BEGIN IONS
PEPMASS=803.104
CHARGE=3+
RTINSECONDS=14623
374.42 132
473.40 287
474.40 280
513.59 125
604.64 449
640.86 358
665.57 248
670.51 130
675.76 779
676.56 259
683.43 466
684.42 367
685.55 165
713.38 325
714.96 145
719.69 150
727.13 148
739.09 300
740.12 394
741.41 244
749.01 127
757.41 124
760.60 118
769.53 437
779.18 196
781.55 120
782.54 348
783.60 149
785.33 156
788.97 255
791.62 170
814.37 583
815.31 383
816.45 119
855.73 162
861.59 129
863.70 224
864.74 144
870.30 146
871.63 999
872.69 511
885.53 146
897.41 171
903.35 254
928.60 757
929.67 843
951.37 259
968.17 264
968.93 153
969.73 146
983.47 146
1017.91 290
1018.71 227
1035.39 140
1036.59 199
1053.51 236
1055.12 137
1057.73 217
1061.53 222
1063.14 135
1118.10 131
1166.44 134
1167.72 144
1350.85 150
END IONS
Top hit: ATNPDAIVLSALIAEGGPIMVQAR, probability 0.99
PTMs: none
Theoretical neutral mass: 2406.2941 Da
Cleavages seen: 12 of 23
Stretches of unproven order: A1-T2, P4-I7, L9-S10, A11-I13, P18-M20, Q22-R24
Assigned peaks: 374.42 -> y3, 473.40 -> y4, 640.86 -> b13^2+, 675.76 -> b14^2+, 683.43 -> b7, 713.38 -> y14^2+, 782.54 -> b8, 783.60 -> b8 13C, 814.37 -> y7, 815.31 -> y7 13C, 871.63 -> y8, 872.69 -> y8 13C, 928.60 -> y9, 968.17 -> b20^2+, 1017.91 -> b21^2+, 1036.59 -> b11-17, 1057.73 -> y10, 1061.53 -> y21^2+, 1118.10 -> y22^2+, 1350.85 -> b14

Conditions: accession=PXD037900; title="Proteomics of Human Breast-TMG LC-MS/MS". enzyme=trypsin. Peptide fragmentation: CID. Fragment m/z values are accurate only to about 0.5.